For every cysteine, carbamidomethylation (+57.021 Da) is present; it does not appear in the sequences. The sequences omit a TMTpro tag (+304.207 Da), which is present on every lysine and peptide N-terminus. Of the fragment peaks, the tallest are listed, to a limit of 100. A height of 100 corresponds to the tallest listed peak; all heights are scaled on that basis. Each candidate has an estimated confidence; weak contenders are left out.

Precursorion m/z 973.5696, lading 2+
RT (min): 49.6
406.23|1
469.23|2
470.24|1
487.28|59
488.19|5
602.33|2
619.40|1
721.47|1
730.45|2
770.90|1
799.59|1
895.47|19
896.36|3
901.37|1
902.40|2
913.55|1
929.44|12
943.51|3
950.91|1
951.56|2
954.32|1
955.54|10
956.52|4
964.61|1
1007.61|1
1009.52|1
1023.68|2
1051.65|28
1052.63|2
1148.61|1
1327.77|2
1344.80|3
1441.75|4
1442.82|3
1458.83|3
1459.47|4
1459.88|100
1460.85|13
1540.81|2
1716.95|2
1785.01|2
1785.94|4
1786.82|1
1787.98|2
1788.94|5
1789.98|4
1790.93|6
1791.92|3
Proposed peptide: TVNKPPVDPASGR (0.99)
Theoretical neutral mass: 1945.1242 Da | Error: +0.2 ppm | Explained intensity: 71% | Bond coverage: 5 of 12 | Species: Streptomyces formicae
Annotated peaks:
b8 1459.88
y5 487.28
b4 1051.65
y9 895.47
b8 M+1 1460.85
y5 M+1 488.19
b7 1344.80
y9 M+1 896.36
a4 1023.68
b4 M+1 1052.63
b8^2 730.45
y12 1540.81
b3 619.40
b1 406.23

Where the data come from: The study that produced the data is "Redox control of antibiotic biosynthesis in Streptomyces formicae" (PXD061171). In terms of species, the sample is from Streptomyces formicae. Enzyme used for proteolysis: trypsin. Note that the data were acquired on Orbitrap Eclipse with CID fragmentation. Fragment tolerance: 0.5 m/z.